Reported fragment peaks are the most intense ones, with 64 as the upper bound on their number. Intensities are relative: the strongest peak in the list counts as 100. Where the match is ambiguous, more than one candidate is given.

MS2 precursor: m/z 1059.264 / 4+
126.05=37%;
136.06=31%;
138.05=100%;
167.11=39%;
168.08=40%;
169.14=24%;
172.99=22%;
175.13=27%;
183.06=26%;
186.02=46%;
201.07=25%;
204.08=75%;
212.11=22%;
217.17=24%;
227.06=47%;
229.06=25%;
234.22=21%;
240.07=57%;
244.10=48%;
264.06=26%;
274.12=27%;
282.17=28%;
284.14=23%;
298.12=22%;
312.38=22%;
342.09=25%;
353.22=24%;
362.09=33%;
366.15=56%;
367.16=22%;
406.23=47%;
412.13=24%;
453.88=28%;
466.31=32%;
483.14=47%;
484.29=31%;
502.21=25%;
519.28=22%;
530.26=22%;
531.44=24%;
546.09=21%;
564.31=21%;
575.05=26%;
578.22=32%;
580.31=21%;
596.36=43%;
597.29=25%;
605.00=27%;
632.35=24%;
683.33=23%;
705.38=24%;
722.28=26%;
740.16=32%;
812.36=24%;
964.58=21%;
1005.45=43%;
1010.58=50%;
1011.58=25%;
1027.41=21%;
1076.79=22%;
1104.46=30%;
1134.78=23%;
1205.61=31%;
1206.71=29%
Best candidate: no reliable match
Measured neutral mass: 4233.027 Da

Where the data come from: The sample comes from Mus musculus. The experiment used Orbitrap Fusion Lumos as its mass spectrometer. Fragment tolerance: 0.5 m/z.